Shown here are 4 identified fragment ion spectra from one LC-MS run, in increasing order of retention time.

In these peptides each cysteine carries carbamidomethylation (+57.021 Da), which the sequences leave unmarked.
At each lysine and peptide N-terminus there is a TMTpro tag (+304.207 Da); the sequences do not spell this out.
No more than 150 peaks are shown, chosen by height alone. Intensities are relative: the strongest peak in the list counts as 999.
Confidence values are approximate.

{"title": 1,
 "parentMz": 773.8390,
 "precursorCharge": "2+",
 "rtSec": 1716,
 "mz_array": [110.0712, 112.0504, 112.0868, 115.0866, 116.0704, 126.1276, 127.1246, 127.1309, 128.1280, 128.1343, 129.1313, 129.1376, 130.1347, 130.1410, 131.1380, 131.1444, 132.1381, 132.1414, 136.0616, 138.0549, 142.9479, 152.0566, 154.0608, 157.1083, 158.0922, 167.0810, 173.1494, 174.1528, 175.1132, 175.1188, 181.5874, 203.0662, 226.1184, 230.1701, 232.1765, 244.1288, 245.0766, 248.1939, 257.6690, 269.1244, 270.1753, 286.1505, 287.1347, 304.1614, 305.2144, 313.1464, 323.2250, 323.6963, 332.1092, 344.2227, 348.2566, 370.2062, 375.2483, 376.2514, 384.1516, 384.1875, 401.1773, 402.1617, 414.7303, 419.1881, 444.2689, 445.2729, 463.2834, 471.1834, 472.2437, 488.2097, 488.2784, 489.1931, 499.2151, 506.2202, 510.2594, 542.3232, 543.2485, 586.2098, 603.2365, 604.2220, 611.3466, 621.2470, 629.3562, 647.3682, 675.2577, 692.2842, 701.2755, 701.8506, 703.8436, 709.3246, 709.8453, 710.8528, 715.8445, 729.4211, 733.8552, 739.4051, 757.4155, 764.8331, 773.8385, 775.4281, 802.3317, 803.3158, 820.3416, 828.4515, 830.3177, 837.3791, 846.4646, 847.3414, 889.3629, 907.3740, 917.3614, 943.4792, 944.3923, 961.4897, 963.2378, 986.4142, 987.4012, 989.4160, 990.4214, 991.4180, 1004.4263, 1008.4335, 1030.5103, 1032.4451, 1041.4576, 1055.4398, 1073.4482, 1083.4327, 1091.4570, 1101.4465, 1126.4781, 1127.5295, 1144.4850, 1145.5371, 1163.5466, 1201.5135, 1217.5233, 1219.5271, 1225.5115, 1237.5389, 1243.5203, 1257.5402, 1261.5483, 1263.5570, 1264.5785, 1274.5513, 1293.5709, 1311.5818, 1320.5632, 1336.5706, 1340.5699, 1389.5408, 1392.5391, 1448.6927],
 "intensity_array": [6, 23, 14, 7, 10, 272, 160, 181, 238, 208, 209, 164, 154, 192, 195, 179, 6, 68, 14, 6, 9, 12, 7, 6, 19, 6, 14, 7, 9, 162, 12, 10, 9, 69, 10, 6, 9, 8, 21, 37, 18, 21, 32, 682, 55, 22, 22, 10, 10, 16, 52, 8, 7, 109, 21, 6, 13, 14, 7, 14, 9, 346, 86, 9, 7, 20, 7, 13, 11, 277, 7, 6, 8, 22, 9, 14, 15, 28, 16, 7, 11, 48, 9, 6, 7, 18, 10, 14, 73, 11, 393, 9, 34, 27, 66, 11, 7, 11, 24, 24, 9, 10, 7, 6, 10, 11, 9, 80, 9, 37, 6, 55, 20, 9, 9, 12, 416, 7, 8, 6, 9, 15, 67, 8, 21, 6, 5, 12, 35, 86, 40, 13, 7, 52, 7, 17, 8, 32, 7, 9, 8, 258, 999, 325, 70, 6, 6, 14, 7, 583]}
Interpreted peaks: 175.1188 [y1]; 304.1614 [y2]; 419.1881 [y3]; 506.2202 [y4]; 621.2470 [y5]; 692.2842 [y6]; 820.3416 [y7]; 907.3740 [y8]; 1004.4263 [y9]; 376.2514 [b1]; 543.2485 [b2]; 1041.4576 [b7]; 1243.5203 [b9]; 157.1083 [y1-H2O]; 158.0922 [y1-NH3]; 286.1505 [y2-H2O]; 287.1347 [y2-NH3]; 401.1773 [y3-H2O]; 402.1617 [y3-NH3]; 488.2097 [y4-H2O]; 489.1931 [y4-NH3]; 603.2365 [y5-H2O]; 604.2220 [y5-NH3]; 675.2577 [y6-NH3]; 802.3317 [y7-H2O]; 803.3158 [y7-NH3]; 889.3629 [y8-H2O]; 986.4142 [y9-H2O]; 987.4012 [y9-NH3]; 1073.4482 [y10-H3PO4]; 445.2729 [b2-H3PO4]; 542.3232 [b3-H3PO4]; 629.3562 [b4-H3PO4]; 709.3246 [b4-H2O]; 757.4155 [b5-H3PO4]; 837.3791 [b5-H2O]; 828.4515 [b6-H3PO4]; 943.4792 [b7-H3PO4]; 1030.5103 [b8-H3PO4]; 1145.5371 [b9-H3PO4]; 1225.5115 [b9-H2O]; 348.2566 [a1]; 764.8331 [precursor-H2O++]; 773.8385 [precursor++]; 203.0662 [internal DS]; 245.0766 [internal DE]; 332.1092 [internal SDE]; 384.1875 [internal PSQA]; 499.2151 [internal PSQAD]; 112.0868 [imm R-NH3]; 305.2144 [intact tag]; 126.1276 [reporter ion]; 127.1246 [reporter ion]; 127.1309 [reporter ion]; 128.1280 [reporter ion]; 128.1343 [reporter ion]; 129.1313 [reporter ion]; 129.1376 [reporter ion]; 130.1347 [reporter ion]; 130.1410 [reporter ion]; 131.1380 [reporter ion]; 131.1444 [reporter ion]; 132.1381 [reporter ion]; 132.1414 [reporter ion]
Possible identities: {"AS[+79.9663]PSQADSDER": "99%"}
Order taken from the database: none

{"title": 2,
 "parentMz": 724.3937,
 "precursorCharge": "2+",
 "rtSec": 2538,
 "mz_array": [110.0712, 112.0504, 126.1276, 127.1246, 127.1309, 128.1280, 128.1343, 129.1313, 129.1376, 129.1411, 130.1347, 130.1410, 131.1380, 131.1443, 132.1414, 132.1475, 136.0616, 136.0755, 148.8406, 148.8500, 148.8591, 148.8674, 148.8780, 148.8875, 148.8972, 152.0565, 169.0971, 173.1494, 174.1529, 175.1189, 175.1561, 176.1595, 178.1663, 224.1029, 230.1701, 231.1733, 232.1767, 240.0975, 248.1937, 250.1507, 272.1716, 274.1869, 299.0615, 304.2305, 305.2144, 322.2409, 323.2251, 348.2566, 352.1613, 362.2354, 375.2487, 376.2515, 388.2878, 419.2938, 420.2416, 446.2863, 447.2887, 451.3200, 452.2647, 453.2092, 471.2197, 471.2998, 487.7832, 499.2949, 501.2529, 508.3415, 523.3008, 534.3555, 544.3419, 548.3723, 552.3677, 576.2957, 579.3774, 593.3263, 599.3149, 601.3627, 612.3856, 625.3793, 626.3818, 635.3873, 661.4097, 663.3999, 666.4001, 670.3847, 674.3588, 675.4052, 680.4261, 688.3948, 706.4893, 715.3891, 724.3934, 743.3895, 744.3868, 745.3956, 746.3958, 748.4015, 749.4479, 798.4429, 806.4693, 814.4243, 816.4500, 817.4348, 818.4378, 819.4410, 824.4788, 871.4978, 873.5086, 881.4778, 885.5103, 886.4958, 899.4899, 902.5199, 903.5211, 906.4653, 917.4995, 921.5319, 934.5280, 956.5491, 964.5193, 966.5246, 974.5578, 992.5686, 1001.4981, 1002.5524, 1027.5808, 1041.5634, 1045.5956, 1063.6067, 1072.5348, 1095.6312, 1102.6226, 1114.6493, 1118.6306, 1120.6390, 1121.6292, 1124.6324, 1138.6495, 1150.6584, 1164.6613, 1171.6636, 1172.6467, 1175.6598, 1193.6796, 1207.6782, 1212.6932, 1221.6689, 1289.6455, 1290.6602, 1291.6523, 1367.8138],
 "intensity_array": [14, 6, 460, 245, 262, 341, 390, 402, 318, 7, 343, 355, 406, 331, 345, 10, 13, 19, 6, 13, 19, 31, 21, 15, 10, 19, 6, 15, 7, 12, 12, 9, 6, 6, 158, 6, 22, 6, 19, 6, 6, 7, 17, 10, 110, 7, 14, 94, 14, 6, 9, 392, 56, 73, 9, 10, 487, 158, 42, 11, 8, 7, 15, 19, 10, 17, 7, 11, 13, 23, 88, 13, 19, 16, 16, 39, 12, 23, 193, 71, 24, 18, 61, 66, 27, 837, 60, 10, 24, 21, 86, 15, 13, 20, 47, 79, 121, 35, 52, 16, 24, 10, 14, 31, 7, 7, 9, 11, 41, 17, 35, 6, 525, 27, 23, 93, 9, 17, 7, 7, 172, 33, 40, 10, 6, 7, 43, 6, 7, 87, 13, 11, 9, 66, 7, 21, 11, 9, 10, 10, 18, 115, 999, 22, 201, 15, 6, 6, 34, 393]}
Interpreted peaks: 451.3200 [y1]; 552.3677 [y2]; 680.4261 [y3]; 1001.4981 [y6]; 501.2529 [y6++]; 1072.5348 [y7]; 376.2515 [b1]; 447.2887 [b2]; 544.3419 [b3]; 601.3627 [b4]; 534.3555 [y2-H2O]; 663.3999 [y3-NH3]; 749.4479 [y4-H3PO4]; 806.4693 [y5-H3PO4]; 903.5211 [y6-H3PO4]; 452.2647 [y6-H3PO4++]; 974.5578 [y7-H3PO4]; 487.7832 [y7-H3PO4++]; 670.3847 [b5-H3PO4]; 798.4429 [b6-H3PO4]; 899.4899 [b7-H3PO4]; 348.2566 [a1]; 419.2938 [a2]; 675.4052 [precursor-H3PO4++]; 715.3891 [precursor-H2O++]; 724.3934 [precursor++]; 169.0971 [internal AP]; 305.2144 [intact tag]; 126.1276 [reporter ion]; 127.1246 [reporter ion]; 127.1309 [reporter ion]; 128.1280 [reporter ion]; 128.1343 [reporter ion]; 129.1313 [reporter ion]; 129.1376 [reporter ion]; 129.1411 [reporter ion]; 130.1347 [reporter ion]; 130.1410 [reporter ion]; 131.1380 [reporter ion]; 131.1443 [reporter ion]; 132.1414 [reporter ion]; 132.1475 [reporter ion]
Possible identities: {"AAPGS[+79.9663]QTK": "98%"}
Order taken from the database: none

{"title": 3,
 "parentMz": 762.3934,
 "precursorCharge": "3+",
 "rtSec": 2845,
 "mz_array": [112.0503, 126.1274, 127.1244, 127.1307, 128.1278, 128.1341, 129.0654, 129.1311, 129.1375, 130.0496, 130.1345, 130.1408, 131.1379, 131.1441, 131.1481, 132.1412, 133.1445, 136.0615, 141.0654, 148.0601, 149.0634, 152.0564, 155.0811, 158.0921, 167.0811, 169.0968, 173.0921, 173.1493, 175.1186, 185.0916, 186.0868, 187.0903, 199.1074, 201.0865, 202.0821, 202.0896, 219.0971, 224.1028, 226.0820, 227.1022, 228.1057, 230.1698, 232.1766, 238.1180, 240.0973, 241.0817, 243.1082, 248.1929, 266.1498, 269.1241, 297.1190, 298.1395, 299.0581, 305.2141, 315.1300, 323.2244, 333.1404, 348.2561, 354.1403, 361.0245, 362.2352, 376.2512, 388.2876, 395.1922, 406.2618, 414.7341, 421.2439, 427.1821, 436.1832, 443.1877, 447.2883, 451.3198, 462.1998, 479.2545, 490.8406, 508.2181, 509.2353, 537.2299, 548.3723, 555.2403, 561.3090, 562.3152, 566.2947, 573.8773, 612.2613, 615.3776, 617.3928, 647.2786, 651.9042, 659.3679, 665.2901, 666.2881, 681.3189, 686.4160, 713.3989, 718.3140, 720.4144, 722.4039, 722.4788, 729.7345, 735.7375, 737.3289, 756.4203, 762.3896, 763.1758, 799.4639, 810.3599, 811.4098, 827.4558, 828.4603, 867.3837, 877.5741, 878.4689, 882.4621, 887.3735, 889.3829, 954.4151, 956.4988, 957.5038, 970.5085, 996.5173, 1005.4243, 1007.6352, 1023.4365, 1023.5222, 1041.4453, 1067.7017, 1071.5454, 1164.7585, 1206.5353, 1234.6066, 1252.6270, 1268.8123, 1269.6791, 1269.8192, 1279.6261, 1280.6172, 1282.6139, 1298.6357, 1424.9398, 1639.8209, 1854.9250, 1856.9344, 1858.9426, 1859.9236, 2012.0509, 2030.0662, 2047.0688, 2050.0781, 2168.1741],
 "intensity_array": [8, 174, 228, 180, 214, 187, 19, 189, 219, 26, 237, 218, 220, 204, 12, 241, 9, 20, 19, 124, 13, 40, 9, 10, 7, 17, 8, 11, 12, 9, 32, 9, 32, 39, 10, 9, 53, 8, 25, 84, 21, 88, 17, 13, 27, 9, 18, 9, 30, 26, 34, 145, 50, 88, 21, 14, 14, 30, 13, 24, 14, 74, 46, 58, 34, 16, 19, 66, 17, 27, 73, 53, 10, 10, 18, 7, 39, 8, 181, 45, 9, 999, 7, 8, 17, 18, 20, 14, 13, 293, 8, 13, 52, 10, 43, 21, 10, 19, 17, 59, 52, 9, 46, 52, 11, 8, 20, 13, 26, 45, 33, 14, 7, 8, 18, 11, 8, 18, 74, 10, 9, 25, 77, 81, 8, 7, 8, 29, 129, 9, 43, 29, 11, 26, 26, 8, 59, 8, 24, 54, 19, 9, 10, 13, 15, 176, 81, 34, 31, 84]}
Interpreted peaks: 451.3198 [y1]; 548.3723 [y2]; 490.8406 [y3++]; 1067.7017 [y4]; 1164.7585 [y5]; 406.2618 [b1]; 566.2947 [b2]; 681.3189 [b3]; 810.3599 [b4]; 867.3837 [b5]; 954.4151 [b6]; 573.8773 [y5-H2O++]; 617.3928 [y6-H3PO4++]; 1023.4365 [b7-H3PO4]; 1639.8209 [b10-H3PO4]; 729.7345 [precursor-H3PO4+++]; 762.3896 [precursor+++]; 305.2141 [intact tag]; 126.1274 [reporter ion]; 127.1244 [reporter ion]; 127.1307 [reporter ion]; 128.1278 [reporter ion]; 128.1341 [reporter ion]; 129.1311 [reporter ion]; 129.1375 [reporter ion]; 130.1345 [reporter ion]; 130.1408 [reporter ion]; 131.1379 [reporter ion]; 131.1441 [reporter ion]; 131.1481 [reporter ion]; 132.1412 [reporter ion]; 133.1445 [reporter ion]
Possible identities: {"TCDEGSS[+79.9663]PSKPK": "90%"}
Order taken from the database: none

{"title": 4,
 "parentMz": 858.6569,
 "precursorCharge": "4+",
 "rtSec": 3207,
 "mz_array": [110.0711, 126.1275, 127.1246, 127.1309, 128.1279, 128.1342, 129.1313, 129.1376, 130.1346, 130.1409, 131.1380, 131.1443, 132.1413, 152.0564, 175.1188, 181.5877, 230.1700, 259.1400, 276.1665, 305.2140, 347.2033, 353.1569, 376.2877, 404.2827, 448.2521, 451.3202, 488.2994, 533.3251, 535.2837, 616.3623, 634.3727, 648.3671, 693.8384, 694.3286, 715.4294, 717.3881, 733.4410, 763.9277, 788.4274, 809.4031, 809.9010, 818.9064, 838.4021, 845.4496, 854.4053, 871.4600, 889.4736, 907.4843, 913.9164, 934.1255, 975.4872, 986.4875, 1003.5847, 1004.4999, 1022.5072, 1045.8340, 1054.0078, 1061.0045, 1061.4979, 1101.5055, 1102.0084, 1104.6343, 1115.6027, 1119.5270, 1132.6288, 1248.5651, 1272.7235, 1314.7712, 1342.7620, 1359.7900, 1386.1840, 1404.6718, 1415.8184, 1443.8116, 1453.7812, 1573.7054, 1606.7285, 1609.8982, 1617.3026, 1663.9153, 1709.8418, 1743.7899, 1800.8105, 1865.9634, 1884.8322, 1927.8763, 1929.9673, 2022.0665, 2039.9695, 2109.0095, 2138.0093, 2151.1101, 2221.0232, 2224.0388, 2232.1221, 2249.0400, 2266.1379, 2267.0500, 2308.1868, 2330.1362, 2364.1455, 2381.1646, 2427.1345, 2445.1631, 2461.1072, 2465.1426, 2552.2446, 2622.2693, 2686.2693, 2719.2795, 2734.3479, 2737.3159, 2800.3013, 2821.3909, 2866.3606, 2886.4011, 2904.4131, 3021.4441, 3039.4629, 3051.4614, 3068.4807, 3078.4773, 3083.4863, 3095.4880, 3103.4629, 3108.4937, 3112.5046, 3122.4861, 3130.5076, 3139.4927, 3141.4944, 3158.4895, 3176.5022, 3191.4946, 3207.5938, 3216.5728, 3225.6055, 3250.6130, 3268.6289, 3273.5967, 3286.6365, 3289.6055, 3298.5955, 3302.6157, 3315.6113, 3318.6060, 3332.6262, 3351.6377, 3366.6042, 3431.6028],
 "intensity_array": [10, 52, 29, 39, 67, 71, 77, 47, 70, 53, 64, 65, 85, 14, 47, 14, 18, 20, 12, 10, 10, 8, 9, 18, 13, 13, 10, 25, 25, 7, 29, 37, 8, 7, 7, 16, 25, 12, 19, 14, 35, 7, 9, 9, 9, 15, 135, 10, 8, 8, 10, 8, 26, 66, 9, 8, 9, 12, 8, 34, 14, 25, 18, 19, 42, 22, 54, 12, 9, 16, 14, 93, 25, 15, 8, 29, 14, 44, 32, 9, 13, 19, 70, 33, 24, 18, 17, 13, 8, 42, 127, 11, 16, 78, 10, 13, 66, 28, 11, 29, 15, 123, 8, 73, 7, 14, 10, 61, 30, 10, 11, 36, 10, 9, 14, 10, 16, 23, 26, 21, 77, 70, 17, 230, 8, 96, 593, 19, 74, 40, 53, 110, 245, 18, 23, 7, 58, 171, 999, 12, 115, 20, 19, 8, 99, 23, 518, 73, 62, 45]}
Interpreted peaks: 175.1188 [y1]; 276.1665 [y2]; 347.2033 [y3]; 448.2521 [y4]; 535.2837 [y5]; 648.3671 [y6]; 404.2827 [b1]; 533.3251 [b2]; 634.3727 [b3]; 733.4410 [b4]; 1003.5847 [b6]; 1132.6288 [b7]; 1342.7620 [b9]; 1443.8116 [b10]; 1929.9673 [b14]; 2330.1362 [b17]; 2445.1631 [b18]; 259.1400 [y2-NH3]; 717.3881 [y7-H3PO4]; 788.4274 [y8-H3PO4]; 889.4736 [y9-H3PO4]; 1004.4999 [y10-H3PO4]; 1119.5270 [y11-H3PO4]; 1248.5651 [y12-H3PO4]; 1404.6718 [y13-H3PO4]; 1606.7285 [y15-H3PO4]; 1743.7899 [y16-H3PO4]; 1101.5055 [y20-H3PO4++]; 616.3623 [b3-H2O]; 715.4294 [b4-H2O]; 1115.6027 [b7-NH3]; 1663.9153 [b12-CH4SO]; 1865.9634 [b14-CH4SO]; 2022.0665 [b15-CH4SO]; 2151.1101 [b16-CH4SO]; 2266.1379 [b17-CH4SO]; 2381.1646 [b18-CH4SO]; 2427.1345 [b18-H2O]; 2686.2693 [b21-H3PO4]; 2886.4011 [b23-H3PO4]; 376.2877 [a1]; 1104.6343 [a7]; 1314.7712 [a9]; 1415.8184 [a10]; 854.4053 [precursor-NH3++++]; 3431.6028 [precursor]; 110.0711 [imm H]; 305.2140 [intact tag]; 126.1275 [reporter ion]; 127.1246 [reporter ion]; 127.1309 [reporter ion]; 128.1279 [reporter ion]; 128.1342 [reporter ion]; 129.1313 [reporter ion]; 129.1376 [reporter ion]; 130.1346 [reporter ion]; 130.1409 [reporter ion]; 131.1380 [reporter ion]; 131.1443 [reporter ion]; 132.1413 [reporter ion]; 1102.0084 [y20-H3PO4++ 13C]
Possible identities: {"VETVNREPLTM[+15.9949]HSDREDDTAS[+79.9663]ISTATR": "90%", "VETVNREPLTM[+15.9949]HSDREDDT[+79.9663]ASISTATR": "5%"}
Order taken from the database: N5-R6, P8-L9, M11-D14, R15-D17, T19-S21

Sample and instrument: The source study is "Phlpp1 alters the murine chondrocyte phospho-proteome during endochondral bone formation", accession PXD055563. Derived from Mus musculus. Sample details: material: chondrocytes; extract: phosphopeptide enriched (Fe-NTA); fraction: 10. The digesting enzyme was trypsin. MS/MS acquired on Orbitrap Fusion Lumos.